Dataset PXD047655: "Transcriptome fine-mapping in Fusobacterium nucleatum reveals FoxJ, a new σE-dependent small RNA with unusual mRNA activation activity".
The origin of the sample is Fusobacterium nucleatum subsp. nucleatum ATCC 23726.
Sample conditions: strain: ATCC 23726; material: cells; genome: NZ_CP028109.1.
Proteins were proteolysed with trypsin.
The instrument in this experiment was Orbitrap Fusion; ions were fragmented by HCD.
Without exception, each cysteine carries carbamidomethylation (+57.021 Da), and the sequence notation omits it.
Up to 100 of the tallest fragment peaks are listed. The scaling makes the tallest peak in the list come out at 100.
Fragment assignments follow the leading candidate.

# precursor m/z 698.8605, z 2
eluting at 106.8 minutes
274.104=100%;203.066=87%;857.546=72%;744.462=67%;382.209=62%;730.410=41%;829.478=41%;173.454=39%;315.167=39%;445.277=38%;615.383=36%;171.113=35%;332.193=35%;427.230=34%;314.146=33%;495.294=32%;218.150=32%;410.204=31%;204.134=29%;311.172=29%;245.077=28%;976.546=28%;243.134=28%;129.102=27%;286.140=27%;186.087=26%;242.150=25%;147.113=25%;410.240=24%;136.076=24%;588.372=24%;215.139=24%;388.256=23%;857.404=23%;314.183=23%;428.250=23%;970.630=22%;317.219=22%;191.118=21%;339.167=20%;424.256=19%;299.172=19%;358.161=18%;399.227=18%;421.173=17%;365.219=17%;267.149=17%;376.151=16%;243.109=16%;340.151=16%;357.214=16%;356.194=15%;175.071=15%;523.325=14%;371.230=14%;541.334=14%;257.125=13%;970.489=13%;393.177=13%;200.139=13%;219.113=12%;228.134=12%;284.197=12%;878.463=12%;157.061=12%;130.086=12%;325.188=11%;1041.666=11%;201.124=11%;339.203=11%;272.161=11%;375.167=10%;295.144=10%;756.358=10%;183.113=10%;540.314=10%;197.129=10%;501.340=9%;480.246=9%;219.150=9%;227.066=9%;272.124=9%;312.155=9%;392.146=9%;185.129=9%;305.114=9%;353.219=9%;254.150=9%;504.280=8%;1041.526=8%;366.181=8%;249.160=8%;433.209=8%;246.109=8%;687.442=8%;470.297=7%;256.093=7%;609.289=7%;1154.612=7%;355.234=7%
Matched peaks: 129.102 -> y1-H2O; 130.086 -> y1-NH3; 147.113 -> y1; 175.071 -> a2; 203.066 -> b2; 204.134 -> y2; 246.109 -> a3; 256.093 -> b3-H2O; 272.124 -> VDG internal; 274.104 -> b3; 284.197 -> GLL internal; 286.140 -> DGL internal; 299.172 -> LQG internal; 314.183 -> y3-H2O; 315.167 -> y3-NH3; 332.193 -> y3; 355.234 -> LLQ internal; 366.181 -> AFF internal; 393.177 -> a4; 399.227 -> DGLL internal; 421.173 -> b4; 428.250 -> y4-NH3; 445.277 -> y4; 541.334 -> y5-NH3; 615.383 -> y6; 730.410 -> y7; 829.478 -> y8; 976.546 -> y9
Ranked matches:
  SDAFFVDGLLQGK (99%)
Mods: none
Elemental formula: C64H97N15O20
Monoisotopic mass: 1395.7034 Da
Mass error: +2.2 ppm
Explained intensity: 36%
Bonds covered: 10 of 12
Protein match: MORN repeat protein (HMPREF0397_0588, D5RBK3)
Residues: 88-100
Neutral mass: 1395.706 Da
Residues the ladder does not order: S1-D2, G8-L9
Further peaks fit a co-eluting peptide: LGANAILGVSLAVAK (2+, m/z 698.93): 171.113 -> b2; 218.150 -> y2; 242.150 -> b3; 317.219 -> y3; 356.194 -> b4; 388.256 -> y4; 427.230 -> b5; 501.340 -> y5; 540.314 -> b6; 588.372 -> y6; 687.442 -> y7; 744.462 -> y8; 857.546 -> y9; 970.630 -> y10; 1041.666 -> y11